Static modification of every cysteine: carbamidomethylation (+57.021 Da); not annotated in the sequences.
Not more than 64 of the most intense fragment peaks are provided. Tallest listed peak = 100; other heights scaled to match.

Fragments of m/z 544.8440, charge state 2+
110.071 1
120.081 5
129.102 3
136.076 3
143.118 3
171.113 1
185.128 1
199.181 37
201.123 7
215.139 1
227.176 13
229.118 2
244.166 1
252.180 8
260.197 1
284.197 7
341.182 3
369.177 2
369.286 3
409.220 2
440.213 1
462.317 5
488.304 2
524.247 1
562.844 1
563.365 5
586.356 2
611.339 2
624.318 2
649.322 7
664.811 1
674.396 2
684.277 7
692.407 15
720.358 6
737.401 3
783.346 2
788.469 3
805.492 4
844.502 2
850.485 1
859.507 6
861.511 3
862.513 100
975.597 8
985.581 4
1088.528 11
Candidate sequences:
#1 LLGIETPLPK[Label:13C(6)15N(2)] | very strong
Molecular formula: C45[13C]6H89N9[15N]2O14
Calculated monoisotopic mass: 1087.6732 Da
Matched intensity: 69%
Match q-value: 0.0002
Species: Homo sapiens
Measured neutral mass: 1087.673 Da
Marked peaks:
143.118  LG-28 internal
171.113  LG internal
199.181  a2
227.176  b2
252.180  y2
284.197  b3
462.317  y4
488.304  y9^2
563.365  y5
674.396  y6-18
692.407  y6
788.469  y7-17
805.492  y7
844.502  y8-18
862.513  y8
975.597  y9

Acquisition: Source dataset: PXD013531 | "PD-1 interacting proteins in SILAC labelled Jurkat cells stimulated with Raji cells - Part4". This sample is of Homo sapiens origin. The study identifies proteins that interact with PD-1 in Jurkat T cells expressing Twin-Strep-tagged PD-1 after contact with SILAC heavy-labelled Raji B cells, expressing or lacking PD-L1, that present the superantigen SEE. Cells were analysed before stimulation and after 2 min of stimulation, in three independent replicates. Experimental condition: strain: Jurkat T cells with heavy-labelled Raji B cells; material: PD-1-OST affinity-purified complexes from cell lysate; extract: Strep-Tactin affinity purification. Protein digestion was performed with trypsin. Spectra were acquired on Orbitrap Fusion Lumos. Fragment peaks have been charge-reduced to 1+ wherever their charge could be determined.